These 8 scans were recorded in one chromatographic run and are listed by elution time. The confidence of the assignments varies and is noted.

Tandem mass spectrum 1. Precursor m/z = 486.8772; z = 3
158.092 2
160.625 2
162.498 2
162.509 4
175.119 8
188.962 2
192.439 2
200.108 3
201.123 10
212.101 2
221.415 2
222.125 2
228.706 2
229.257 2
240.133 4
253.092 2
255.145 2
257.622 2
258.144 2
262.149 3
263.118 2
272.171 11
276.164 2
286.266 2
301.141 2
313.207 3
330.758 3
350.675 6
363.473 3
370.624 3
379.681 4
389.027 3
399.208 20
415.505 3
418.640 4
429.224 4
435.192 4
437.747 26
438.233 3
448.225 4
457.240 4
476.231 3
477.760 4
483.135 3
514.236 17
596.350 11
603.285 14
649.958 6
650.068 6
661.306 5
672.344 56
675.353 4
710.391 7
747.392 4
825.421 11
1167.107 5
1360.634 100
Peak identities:
158.092,y1-NH3
175.119,y1
200.108,y3 2+
257.622,y4 2+
262.149,y2
350.675,b6-H3PO4 2+
379.681,y6 2+
399.208,y3
435.192,b3
514.236,y4
603.285,b5-H3PO4
661.306,y5
Assignment: YRDVS[+79.9663]PFDHSR - 0.99
Modified residues: phosphorylation on S5 | Monoisotopic mass: 1457.6089 Da | Precursor mass error: +0.6 ppm | Cleavages seen: 7 of 10 | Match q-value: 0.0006

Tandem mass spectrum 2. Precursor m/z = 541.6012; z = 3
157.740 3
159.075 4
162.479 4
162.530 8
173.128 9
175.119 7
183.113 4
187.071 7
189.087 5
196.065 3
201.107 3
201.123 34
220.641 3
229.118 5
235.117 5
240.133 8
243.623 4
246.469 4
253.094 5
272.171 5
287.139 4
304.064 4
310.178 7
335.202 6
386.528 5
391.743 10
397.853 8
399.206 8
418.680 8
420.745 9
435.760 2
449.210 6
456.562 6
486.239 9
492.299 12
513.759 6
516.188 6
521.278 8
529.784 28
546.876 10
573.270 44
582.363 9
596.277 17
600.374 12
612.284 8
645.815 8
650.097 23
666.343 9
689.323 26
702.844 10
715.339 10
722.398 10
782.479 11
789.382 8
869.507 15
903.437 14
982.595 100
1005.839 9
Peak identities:
175.119,y1
201.123,a2
229.118,b2
243.623,y4 2+
287.139,y5 2+
399.206,y3
486.239,y4
573.270,y5
689.323,y12-NH3 2+
Assignment: DLQNHLESLSSHSR - 0.90
Modified residues: none | Monoisotopic mass: 1621.7808 Da | Precursor mass error: +0.6 ppm | Cleavages seen: 5 of 13 | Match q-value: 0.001

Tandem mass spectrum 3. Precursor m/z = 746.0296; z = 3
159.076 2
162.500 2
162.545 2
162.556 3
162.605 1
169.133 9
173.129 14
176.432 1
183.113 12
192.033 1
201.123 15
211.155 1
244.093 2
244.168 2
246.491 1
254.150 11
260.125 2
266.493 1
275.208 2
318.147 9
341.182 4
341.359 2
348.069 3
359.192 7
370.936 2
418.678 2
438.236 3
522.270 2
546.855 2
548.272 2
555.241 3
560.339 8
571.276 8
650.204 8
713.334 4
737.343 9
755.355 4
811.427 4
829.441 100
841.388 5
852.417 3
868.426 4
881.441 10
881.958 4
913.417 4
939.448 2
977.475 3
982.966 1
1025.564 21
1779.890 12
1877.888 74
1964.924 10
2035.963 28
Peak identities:
159.076,int(AS)
173.129,a2
183.113,b2-H2O
201.123,b2
244.168,a3
254.150,b3-H2O
260.125,int(TAS)
275.208,y2
341.182,b4-H2O
359.192,b4
438.236,b5-H2O
555.241,int(PGDGVE)
560.339,y5
571.276,int(PVTSGE)
811.427,y8-H2O
829.441,y8
841.388,y16 2+
939.448,y18 2+
982.966,y19 2+
1025.564,y10
1877.888,y18
1964.924,y19
2035.963,y20
Assignment: VTASPVTSGETT[+79.9663]PVPGDGVEKK - 0.45; or VTASPVTS[+79.9663]GETTPVPGDGVEKK - 0.20; or VTASPVT[+79.9663]SGETTPVPGDGVEKK - 0.15; or VTASPVTSGET[+79.9663]TPVPGDGVEKK - 0.10
Too few site-determining ions to place the modification firmly.

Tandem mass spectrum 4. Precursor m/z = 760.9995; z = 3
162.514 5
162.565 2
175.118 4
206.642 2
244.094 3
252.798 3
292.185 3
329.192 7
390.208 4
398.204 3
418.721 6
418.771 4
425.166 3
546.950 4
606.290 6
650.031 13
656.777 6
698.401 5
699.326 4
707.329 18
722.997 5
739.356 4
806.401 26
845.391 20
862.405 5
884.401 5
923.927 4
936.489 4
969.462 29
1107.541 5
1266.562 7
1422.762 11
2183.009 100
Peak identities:
175.118,y1
244.094,b3
390.208,y4
606.290,y6
656.777,b12 2+
707.329,y7
806.401,y8
845.391,y16-H3PO4 2+
969.462,y9
Assignment: GDALHGS[+79.9663]SQELHYVTTDASGR - 0.55; or GDALHGSS[+79.9663]QELHYVTTDASGR - 0.35
Too few site-determining ions to place the modification firmly.

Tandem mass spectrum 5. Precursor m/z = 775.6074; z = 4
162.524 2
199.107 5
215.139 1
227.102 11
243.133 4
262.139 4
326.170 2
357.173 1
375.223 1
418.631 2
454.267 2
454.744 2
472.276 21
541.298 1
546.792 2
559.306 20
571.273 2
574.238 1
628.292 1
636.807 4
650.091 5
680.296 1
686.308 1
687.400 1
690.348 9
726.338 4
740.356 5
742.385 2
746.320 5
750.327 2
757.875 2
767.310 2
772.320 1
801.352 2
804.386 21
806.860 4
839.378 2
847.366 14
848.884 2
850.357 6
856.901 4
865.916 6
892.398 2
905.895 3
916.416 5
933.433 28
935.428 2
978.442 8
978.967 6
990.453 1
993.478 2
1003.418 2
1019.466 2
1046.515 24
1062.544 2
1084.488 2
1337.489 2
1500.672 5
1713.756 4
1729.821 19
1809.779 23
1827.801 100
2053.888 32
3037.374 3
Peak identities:
199.107,int(TP)
215.139,int(EL-CO)
227.102,int(PE)
243.133,int(EL)
262.139,y2
326.170,int(PLD)
375.223,y3
454.267,y4-H2O
472.276,y4
541.298,y5-H2O
559.306,y5
628.292,y11-NH3 2+
636.807,y11 2+
690.348,y6
740.356,b8-H3PO4
757.875,b16-H3PO4 2+
804.386,y7
806.860,b16 2+
905.895,b18-NH3 2+
933.433,y8
1046.515,y9
1713.756,b17
1729.821,b18-H3PO4
1809.779,b18-H2O
1827.801,b18
2053.888,b20
Assignment: KTPEGSAS[+79.9663]PVQGQHGATNPELENMSPLDK - 0.60; or KT[+79.9663]PEGSASPVQGQHGATNPELENMSPLDK - 0.15; or KTPEGS[+79.9663]ASPVQGQHGATNPELENMSPLDK - 0.10
Too few site-determining ions to place the modification firmly.

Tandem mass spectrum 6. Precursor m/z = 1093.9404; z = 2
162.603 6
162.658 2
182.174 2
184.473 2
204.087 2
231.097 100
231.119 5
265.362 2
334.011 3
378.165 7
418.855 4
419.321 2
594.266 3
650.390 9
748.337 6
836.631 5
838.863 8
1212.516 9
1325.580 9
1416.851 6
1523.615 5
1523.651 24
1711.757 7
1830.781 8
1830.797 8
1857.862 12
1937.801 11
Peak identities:
231.097,y2
378.165,y3
1212.516,b11
1325.580,b12
1523.651,b14-H3PO4
1711.757,b16-H3PO4
Assignment: [-17.0265]-QSQPSTAREDELS[+79.9663]ETSFPD - 0.75; or [-17.0265]-QSQPSTAREDELSETS[+79.9663]FPD - 0.05; or none of these - 0.20
Too few site-determining ions to place the modification firmly.

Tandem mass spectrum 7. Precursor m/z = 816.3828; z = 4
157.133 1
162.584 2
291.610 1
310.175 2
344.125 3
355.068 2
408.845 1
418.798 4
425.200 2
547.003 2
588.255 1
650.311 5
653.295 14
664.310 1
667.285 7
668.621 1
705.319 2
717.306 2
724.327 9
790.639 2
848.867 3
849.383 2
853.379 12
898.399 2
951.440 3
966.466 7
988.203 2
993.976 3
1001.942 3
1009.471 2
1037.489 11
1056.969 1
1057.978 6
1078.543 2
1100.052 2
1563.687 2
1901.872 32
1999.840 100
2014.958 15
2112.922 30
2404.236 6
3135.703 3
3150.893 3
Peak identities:
310.175,y2
344.125,int(PMD)
425.200,y3
650.311,b11-H3PO4 2+
653.295,y5
667.285,b17 3+
724.327,y6
848.867,b14-H2O 2+
853.379,y7
898.399,b15-H2O 2+
951.440,b17-H3PO4 2+
966.466,y8
1037.489,y9
1056.969,b18 2+
1100.052,b20-H3PO4 2+
1901.872,b17-H3PO4
1999.840,b17
2014.958,b18-H3PO4
2112.922,b18
Assignment: VTQREHS[+79.9663]NEHVTESVADLLALEAPMDYK - 0.55; or VT[+79.9663]QREHSNEHVTESVADLLALEAPMDYK - 0.25; or VTQREHSNEHVTES[+79.9663]VADLLALEAPMDYK - 0.05; or none of these - 0.15
Too few site-determining ions to place the modification firmly.

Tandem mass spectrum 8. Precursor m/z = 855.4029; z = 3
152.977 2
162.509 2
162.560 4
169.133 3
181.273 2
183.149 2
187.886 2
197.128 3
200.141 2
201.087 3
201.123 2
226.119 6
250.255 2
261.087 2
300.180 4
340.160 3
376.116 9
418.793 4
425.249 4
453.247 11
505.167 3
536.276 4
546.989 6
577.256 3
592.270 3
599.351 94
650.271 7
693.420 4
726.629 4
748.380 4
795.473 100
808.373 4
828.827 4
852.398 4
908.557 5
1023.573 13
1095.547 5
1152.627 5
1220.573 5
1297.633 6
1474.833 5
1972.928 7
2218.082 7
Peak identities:
169.133,int(PV-CO)
197.128,int(PV)
201.087,int(AE)
226.119,int(PQ)
300.180,y5 2+
340.160,int(PQN)
376.116,int(MED)
453.247,int(PQNI)
599.351,y5
795.473,y7
828.827,b15 2+
908.557,y8
1152.627,y10
Assignment: EGNKS[+79.9663]LDSGIAEMEDLPVPQNIK - 0.35; or EGNKSLDS[+79.9663]GIAEMEDLPVPQNIK - 0.25; or none of these - 0.40
Too few site-determining ions to place the modification firmly.

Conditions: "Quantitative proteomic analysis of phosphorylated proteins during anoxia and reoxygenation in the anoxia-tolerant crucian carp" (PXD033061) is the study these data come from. The sample is from Carassius carassius. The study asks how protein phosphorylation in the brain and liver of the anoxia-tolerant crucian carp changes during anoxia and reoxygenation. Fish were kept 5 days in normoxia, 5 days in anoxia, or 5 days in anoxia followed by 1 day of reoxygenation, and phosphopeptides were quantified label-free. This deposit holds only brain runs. Sample details: material: brain; extract: phosphopeptides (TiO2 enrichment). The peptides result from digestion with trypsin. The mass spectrometer was Q Exactive.